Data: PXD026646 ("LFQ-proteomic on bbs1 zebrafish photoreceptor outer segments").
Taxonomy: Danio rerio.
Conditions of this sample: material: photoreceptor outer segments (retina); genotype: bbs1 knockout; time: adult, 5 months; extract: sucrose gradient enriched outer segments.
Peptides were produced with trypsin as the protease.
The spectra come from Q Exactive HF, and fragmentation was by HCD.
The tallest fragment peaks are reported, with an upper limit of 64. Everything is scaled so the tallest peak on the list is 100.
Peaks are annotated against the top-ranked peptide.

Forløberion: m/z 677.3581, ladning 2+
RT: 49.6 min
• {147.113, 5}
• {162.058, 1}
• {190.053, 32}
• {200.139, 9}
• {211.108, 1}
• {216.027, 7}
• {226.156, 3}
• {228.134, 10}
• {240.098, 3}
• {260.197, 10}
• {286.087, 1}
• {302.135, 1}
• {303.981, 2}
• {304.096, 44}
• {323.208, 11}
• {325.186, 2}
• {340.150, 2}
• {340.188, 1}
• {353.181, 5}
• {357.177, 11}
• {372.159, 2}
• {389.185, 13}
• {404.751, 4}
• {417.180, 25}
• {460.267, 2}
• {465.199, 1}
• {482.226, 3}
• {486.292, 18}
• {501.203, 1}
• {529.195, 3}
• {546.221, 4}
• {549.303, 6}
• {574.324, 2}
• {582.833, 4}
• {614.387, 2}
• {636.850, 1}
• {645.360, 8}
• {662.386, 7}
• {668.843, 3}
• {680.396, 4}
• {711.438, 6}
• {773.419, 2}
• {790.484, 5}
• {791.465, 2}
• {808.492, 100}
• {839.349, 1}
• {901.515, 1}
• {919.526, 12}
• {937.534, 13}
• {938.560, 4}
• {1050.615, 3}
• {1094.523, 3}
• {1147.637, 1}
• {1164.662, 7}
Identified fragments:
y1	147.113
a1	162.058
b1	190.053
internal NL-CO	200.139
internal PK	226.156
internal NL	228.134
b2-CH4SO	240.098
y2	260.197
b2-H2O	286.087
b2	304.096
internal PPK	323.208
internal LEP	340.188
b3-CH4SO	353.181
internal NLE	357.177
a3	389.185
y7^2+	404.751
b3	417.180
y8-H2O^2+	460.267
b4-CH4SO	482.226
y4	486.292
b4-NH3	529.195
b4	546.221
internal PPKPE	549.303
y10-NH3^2+	574.324
y10^2+	582.833
y5	614.387
parent-CH4SO^2+	645.360
internal PPKPEI	662.386
parent-NH3^2+	668.843
y6	711.438
y7-H2O	790.484
y7-NH3	791.465
y7	808.492
y8-H2O	919.526
y8	937.534
y9	1050.615
b9	1094.523
y10-NH3	1147.637
y10	1164.662
Candidate sequences:
1. [Acetyl]-M[Oxidation]NLEPPKPEIK 99%
Chemical formula: C60H100N14O19S | Calculated monoisotopic mass: 1352.7010 Da | Precursor mass error: +0.5 ppm | Explained intensity: 92% | Source protein: Rhodopsin-sensitive cGMP 3',5'-cyclic phosphodiesterase subunit gamma (pde6gb, Q7ZVI5) | Residues: 1-11 | Protein's organism: Danio rerio | Precursor neutral mass: 1352.702 Da